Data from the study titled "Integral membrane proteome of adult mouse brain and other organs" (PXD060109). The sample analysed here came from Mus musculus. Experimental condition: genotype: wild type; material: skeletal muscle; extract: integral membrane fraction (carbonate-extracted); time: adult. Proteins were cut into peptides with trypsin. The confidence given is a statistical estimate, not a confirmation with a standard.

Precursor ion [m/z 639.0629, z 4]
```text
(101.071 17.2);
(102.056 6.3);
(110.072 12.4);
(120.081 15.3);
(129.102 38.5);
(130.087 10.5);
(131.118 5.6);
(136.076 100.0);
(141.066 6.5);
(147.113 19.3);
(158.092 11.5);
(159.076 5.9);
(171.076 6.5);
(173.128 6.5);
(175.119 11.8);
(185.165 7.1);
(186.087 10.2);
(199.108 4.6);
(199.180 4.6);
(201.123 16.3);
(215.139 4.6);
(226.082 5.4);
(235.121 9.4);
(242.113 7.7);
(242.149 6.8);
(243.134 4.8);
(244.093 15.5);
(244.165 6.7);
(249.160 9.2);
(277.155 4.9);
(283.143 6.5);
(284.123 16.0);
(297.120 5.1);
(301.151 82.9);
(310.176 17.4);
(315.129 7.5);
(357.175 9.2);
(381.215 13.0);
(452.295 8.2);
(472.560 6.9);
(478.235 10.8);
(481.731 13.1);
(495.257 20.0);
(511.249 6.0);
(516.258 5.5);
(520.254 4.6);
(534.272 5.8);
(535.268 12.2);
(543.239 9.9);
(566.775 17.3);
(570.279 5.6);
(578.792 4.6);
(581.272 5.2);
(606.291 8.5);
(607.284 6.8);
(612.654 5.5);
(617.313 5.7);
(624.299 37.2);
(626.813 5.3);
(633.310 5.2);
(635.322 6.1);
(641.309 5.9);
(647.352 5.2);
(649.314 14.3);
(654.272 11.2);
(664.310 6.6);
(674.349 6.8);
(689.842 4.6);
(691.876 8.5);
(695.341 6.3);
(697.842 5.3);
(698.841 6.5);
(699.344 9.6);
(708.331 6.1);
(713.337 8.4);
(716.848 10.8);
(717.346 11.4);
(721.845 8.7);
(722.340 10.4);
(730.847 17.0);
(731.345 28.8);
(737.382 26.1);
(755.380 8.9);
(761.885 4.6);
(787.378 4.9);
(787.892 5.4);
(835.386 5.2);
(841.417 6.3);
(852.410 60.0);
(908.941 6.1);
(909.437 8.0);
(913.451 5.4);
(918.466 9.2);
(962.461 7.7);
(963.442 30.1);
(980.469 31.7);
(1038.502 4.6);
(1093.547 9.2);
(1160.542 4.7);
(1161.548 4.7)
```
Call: KGDPHEM[Oxidation]KVTSAYLQDIENAYK, probability 0.99
Formula: C111H173N29O38S
Mass error: +0.3 ppm
Backbone bonds with an ion: 15 of 21
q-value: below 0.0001
From protein: NADH dehydrogenase [ubiquinone] 1 alpha subcomplex subunit 10, mitochondrial (Ndufa10, Q99LC3)
Taxon: Mus musculus
Precursor neutral mass: 2552.222 Da
Peak identities:
mz,ion
147.113,y(1) +K
310.176,y(2) +Y
381.215,y(3) +A
495.257,y(4) +N
624.299,y(5) +E
737.382,y(6) +I
852.410,y(7) +D
980.469,y(8) +Q
1093.547,y(9) +L
301.151,b(3) +KGD
535.268,b(5) +PH
664.310,b(6) +E
1038.502,b(9) +M[Oxidation]KV
570.279,b(10) 2+ +T
649.314,b(12) 2+ +SA
730.847,b(13) 2+ +Y
908.941,b(16) 2+ +LQD
606.291,b(16) 3+
129.102,y(1)-H2O
130.087,y(1)-NH3
478.235,y(4)-NH3
835.386,y(7)-NH3
962.461,y(8)-H2O
963.442,y(8)-NH3
481.731,y(8)-H2O 2+
698.841,y(12)-H2O 2+
283.143,b(3)-H2O
284.123,b(3)-NH3
721.845,b(13)-H2O 2+
722.340,b(13)-NH3 2+
141.066,int. SA-H2O
158.092,int. NA-CO
159.076,int. SA
173.128,int. VT-CO
186.087,int. NA
201.123,int. VT
215.139,int. IE-CO
235.121,int. PH
242.149,int. LQ
243.134,int. IE
244.093,int. QD
249.160,int. YL-CO
277.155,int. YL
297.120,int. ENA-H2O
315.129,int. ENA
357.175,int. LQD
101.071,Q immonium
102.056,E immonium
110.072,H immonium
136.076,Y immonium
699.344,y(12)-H2O 2+ isotope
731.345,b(13) 2+ isotope
909.437,b(16) 2+ isotope